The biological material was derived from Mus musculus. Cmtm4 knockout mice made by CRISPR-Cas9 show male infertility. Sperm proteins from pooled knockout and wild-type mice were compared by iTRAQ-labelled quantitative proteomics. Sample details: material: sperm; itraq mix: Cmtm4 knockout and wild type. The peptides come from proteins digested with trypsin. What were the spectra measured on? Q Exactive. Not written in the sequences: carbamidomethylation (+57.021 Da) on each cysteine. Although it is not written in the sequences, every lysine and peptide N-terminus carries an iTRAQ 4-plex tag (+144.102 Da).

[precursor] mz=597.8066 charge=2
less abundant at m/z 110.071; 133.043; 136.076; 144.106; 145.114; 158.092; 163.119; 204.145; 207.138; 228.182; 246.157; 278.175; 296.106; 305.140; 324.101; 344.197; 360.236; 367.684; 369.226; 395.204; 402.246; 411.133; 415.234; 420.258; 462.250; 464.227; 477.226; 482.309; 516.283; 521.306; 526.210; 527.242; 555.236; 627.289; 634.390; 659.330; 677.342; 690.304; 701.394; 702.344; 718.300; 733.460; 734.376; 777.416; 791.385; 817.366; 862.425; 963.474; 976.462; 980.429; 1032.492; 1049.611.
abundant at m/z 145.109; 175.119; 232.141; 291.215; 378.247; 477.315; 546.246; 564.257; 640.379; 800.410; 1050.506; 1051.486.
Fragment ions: 133.043 -> immonium C(cam), 136.076 -> immonium Y, 145.109 -> whole tag, 204.145 -> a1, 232.141 -> b1, 291.215 -> y1, 360.236 -> y2-H2O, 378.247 -> y2, 395.204 -> b2, 477.315 -> y3, 527.242 -> a3, 555.236 -> b3, 640.379 -> y4, 690.304 -> a4, 718.300 -> b4, 800.410 -> y5, 817.366 -> b5, 963.474 -> y6
Ranked matches:
1) SYCYVSK (prob. 99%)
Chemical formula: C48[13C]6H83N11[15N]2O15S; Calculated mass: 1193.5994 Da; Mass error: -0.7 ppm; Source protein: Isopentenyl-diphosphate Delta-isomerase 1 (Idi1, P58044); Location: 170-176; Order not fixed by the main ion series: none